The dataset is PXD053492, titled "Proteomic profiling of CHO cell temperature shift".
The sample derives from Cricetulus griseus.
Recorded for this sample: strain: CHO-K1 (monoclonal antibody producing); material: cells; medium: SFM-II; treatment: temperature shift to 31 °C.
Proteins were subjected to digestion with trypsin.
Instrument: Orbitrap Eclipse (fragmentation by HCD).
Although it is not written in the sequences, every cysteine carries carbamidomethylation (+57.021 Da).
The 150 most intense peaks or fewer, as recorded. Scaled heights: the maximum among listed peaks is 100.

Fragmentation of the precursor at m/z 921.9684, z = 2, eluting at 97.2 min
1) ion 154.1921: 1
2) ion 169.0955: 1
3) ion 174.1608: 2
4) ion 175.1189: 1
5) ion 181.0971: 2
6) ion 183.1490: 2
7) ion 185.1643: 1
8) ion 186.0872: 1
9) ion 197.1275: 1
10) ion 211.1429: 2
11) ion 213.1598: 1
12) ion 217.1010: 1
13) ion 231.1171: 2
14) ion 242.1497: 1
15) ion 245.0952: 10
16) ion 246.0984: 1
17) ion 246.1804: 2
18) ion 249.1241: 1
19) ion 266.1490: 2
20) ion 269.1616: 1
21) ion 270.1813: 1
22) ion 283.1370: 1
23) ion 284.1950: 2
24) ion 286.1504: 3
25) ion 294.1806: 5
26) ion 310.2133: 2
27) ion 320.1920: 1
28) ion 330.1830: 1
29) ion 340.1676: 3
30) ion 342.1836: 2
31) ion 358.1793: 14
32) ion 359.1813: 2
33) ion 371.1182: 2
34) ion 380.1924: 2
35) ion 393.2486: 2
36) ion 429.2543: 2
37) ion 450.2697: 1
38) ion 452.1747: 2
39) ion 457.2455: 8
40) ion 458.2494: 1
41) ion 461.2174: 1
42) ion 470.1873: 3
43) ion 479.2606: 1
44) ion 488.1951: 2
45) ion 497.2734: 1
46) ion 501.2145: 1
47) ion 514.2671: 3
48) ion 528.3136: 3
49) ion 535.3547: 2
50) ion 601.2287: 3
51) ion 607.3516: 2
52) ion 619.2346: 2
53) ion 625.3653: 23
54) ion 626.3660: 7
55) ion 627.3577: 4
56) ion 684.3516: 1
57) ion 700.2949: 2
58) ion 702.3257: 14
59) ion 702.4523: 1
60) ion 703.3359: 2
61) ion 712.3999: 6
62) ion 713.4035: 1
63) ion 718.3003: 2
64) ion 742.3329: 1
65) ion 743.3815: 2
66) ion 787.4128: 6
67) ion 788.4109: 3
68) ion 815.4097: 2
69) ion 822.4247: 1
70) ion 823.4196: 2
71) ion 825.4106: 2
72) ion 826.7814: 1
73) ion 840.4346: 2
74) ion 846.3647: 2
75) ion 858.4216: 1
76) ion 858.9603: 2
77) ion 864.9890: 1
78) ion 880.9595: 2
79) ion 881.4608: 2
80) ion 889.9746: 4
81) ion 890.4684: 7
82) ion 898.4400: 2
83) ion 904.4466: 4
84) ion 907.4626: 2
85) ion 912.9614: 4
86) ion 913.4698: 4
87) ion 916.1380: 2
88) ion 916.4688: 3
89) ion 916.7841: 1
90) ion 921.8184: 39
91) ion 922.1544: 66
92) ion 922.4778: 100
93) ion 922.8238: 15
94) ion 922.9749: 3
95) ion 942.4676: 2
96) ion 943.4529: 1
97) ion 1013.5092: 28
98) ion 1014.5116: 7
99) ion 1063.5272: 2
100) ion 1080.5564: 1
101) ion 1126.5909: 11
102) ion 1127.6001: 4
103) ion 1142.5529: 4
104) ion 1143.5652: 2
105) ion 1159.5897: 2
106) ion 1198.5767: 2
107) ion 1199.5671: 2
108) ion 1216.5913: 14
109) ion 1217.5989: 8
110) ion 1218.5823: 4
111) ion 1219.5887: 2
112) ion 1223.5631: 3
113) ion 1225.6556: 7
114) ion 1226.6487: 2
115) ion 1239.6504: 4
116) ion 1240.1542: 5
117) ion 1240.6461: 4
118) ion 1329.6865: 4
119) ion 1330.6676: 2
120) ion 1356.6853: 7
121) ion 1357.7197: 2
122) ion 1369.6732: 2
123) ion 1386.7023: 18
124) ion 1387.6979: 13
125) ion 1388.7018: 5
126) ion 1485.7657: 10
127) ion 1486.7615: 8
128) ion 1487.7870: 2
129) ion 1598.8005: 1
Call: M(ox)PIVGLGTW(diox)QSPPGQVK
Chance of being right: 85%
Bond coverage: 10 of 16 | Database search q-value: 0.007 | Organism: Cricetulus griseus | Order not fixed by the main ion series: M1-P2, T8-Q10, P13-Q15, V16-K17
Fragment annotation:
y(6): 625.3653
y(13): 1386.7023
b(3): 358.1793
y(11): 1216.5913
y(13) 13C: 1387.6979
b(2): 245.0952
y(14): 1485.7657
y(14) 13C: 1486.7615
y(11) 13C: 1217.5989
b(4): 457.2455
y(6) 13C: 626.3660
precursor-CH4SO++ 13C: 890.4684
y(7): 712.3999
b(3)-CH4SO: 294.1806
y(13) 13C2: 1388.7018
precursor-H2O++: 912.9614
precursor-CH4SO++: 889.9746
precursor-H2O++ 13C: 913.4698
y(12): 1329.6865
y(10)-NH3: 1142.5529
b(6): 627.3577
b(11): 1218.5823
b(5): 514.2671
b(3)-H2O: 340.1676
y(5): 528.3136
internal-PI: 211.1429
b(2)-CH4SO: 181.0971
b(4)-CH4SO: 393.2486
y(2): 246.1804
internal-PI-CO: 183.1490
b(11) 13C: 1219.5887
internal-PIV: 310.2133
y(10): 1159.5897
a(4): 429.2543
y(11)-NH3: 1199.5671
y(8)-NH3: 823.4196
y(13)-NH3: 1369.6732
internal-PPGQ: 380.1924
b(3) 13C: 359.1813
y(10)-NH3 13C: 1143.5652
y(11)-H2O: 1198.5767
y(14)++: 743.3815
b(4) 13C: 458.2494
internal-IVG: 270.1813
y(7) 13C: 713.4035
b(2) 13C: 246.0984
internal-PPGQV: 479.2606
internal-IV: 213.1598
internal-IV-CO: 185.1643
a(3): 330.1830
internal-GQ: 186.0872
b(5)-CH4SO: 450.2697
a(2): 217.1010